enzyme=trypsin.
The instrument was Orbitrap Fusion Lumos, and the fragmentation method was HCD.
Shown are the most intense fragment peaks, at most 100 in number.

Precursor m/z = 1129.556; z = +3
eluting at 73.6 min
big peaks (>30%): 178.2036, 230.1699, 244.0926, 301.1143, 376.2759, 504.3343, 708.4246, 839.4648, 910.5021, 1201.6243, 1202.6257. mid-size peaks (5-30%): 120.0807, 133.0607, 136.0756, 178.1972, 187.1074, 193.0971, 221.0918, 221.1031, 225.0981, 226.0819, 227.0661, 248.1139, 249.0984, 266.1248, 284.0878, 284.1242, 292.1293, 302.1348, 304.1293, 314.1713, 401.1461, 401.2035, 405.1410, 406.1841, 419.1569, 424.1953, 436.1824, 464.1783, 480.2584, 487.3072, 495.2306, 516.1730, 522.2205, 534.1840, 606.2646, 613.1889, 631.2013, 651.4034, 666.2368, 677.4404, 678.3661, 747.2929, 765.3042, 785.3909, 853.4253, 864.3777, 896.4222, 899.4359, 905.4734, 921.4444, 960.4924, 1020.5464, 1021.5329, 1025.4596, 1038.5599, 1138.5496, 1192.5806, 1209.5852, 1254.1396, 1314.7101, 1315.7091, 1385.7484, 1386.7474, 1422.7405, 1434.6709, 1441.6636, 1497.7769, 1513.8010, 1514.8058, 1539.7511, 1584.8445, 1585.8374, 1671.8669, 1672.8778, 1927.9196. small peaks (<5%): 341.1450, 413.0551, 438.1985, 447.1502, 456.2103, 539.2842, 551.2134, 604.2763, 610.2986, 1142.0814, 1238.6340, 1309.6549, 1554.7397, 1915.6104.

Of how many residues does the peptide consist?
Peptide length = 29 residues.

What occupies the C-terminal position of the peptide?
K, that is, lysine.

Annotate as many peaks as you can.
imm(F): 120.0807
imm(Y): 136.0756
internal SV: 187.1074
internal GY-CO: 193.0971
internal GY: 221.0918
internal HS: 225.0981
b2-H2O: 226.0819
b2-NH3: 227.0661
whole tag: 230.1699
b2: 244.0926
internal QH: 266.1248
b3-NH3: 284.0878
internal SDV-H2O: 284.1242
internal YQ: 292.1293
b3: 301.1143
internal SDV: 302.1348
internal DVV: 314.1713
y1: 376.2759
internal SDVV: 401.2035
internal QHSA: 424.1953
a4: 436.1824
b4-NH3: 447.1502
b4: 464.1783
y2-NH3: 487.3072
y2: 504.3343
b5-NH3: 534.1840
b5: 551.2134
y3: 651.4034
b6: 666.2368
y4: 708.4246
b7-H2O: 747.2929
b7: 765.3042
y5: 839.4648
b8: 864.3777
y6: 910.5021
y15-NH3(2+): 960.4924
y7-NH3: 1021.5329
y7: 1038.5599
y8: 1201.6243
y8 M+1: 1202.6257
y9: 1314.7101
y9 M+1: 1315.7091
y10: 1385.7484
y10 M+1: 1386.7474
y11: 1513.8010
y11 M+1: 1514.8058
y12: 1584.8445
y12 M+1: 1585.8374
y13: 1671.8669
y13 M+1: 1672.8778

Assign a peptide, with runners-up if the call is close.
DQGYSDVVLETGSVQHSAQALYQAMGFQK(tmt) [0.99]

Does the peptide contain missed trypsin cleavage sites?
It has none.